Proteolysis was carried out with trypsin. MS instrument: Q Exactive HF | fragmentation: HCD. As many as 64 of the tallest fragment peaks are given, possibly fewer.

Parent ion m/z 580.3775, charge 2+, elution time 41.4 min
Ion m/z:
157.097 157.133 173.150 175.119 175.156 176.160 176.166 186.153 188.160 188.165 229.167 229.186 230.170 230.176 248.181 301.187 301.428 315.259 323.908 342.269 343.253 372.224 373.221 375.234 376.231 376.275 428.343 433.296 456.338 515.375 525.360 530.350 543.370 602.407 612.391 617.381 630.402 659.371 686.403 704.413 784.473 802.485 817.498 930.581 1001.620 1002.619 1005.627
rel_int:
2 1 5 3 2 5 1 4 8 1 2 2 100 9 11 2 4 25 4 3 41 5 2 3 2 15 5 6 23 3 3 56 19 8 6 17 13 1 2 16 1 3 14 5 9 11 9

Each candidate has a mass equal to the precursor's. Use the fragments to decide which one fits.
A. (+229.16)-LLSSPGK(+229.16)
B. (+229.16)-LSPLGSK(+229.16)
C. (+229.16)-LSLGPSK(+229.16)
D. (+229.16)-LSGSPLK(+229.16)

The answer is A, (+229.16)-LLSSPGK(+229.16). Matches among the b and y ions: 11 for A, 4 for B, 6 for C and 4 for D.

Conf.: 0.99
Peak assignments: 230.17 is intact tag; 315.26 is a1; 343.25 is b1; 376.28 is y1; 428.34 is a2; 433.30 is y2; 456.34 is b2; 515.38 is a3; 525.36 is b3-H2O; 530.35 is y3; 543.37 is b3; 602.41 is a4; 612.39 is b4-H2O; 617.38 is y4; 630.40 is b4; 686.40 is y5-H2O; 704.41 is y5; 784.47 is b6; 817.50 is y6